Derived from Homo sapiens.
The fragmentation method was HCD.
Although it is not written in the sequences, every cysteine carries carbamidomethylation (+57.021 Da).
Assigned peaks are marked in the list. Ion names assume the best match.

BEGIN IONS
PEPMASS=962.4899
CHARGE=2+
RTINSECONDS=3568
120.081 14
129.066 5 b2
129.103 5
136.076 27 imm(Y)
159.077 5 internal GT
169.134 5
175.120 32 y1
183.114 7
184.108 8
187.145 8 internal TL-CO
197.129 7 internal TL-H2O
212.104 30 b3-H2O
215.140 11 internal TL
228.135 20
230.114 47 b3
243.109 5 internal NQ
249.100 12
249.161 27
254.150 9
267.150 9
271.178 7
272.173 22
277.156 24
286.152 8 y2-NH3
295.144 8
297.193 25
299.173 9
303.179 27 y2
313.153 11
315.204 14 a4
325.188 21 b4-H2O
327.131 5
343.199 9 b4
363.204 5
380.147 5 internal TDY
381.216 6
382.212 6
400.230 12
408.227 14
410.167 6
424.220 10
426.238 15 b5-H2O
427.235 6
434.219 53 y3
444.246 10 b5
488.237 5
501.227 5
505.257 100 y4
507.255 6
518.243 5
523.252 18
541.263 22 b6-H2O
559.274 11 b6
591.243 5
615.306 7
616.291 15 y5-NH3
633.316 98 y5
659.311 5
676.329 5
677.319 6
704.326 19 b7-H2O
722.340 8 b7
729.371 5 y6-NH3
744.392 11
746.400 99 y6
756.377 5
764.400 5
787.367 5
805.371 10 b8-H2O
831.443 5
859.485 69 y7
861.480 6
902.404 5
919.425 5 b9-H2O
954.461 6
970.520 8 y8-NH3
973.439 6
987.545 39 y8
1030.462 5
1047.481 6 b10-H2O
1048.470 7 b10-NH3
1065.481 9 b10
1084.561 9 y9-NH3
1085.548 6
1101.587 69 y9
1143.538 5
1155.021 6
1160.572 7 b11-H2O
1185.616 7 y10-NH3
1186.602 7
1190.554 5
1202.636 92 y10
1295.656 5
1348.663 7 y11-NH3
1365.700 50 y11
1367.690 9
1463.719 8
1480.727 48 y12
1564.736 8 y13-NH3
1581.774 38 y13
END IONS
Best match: AGTLTDYTNQLLQAMQR, 99%
Elemental formula: C81H134N24O28S
Precursor mass error: +6.9 ppm
Explained intensity: 72%
Protein's organism: Homo sapiens
Measured neutral mass: 1922.965 Da
Order not shown by the fragments: A1-G2